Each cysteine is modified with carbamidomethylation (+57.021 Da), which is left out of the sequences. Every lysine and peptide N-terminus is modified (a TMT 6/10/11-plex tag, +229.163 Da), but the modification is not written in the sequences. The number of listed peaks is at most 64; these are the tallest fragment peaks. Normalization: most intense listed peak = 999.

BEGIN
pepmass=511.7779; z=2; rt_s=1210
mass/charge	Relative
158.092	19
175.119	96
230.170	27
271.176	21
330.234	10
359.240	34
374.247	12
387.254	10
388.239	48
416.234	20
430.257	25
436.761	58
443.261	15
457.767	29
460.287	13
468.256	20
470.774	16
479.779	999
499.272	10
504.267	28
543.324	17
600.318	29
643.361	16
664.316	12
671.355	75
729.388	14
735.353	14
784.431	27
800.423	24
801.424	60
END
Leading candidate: GEM[Oxidation]TALR
Posterior probability: 0.99
Could also be: none close
Modifications: oxidation on M3
Molecular formula: C39[13C]4H76N11[15N]O14S
Calculated monoisotopic mass: 1021.5429 Da
Error: -1.6 ppm
Intensity explained: 81%
Bonds covered: 5 of 6
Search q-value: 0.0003
Measured neutral mass: 1021.541 Da
Fragment annotation:
175.119,y1
359.240,y3
460.287,y4
416.234,b2
664.316,b4
735.353,b5
158.092,y1-NH3
271.176,y2-NH3
443.261,y4-NH3
543.324,y5-CH4SO
499.272,b3-CH4SO
600.318,b4-CH4SO
671.355,b5-CH4SO
388.239,a2
479.779,precursor-CH4SO++
230.170,cleaved tag

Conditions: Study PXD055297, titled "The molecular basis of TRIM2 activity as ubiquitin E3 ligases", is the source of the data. The study's record names Homo sapiens and Mus musculus. Sample conditions: method: TMT isobaric labelling, high pH reversed-phase fractionation, nanoLC-MS/MS DDA; fraction: fraction 7. The proteins had been digested by trypsin. Tandem mass spectra were obtained by HCD.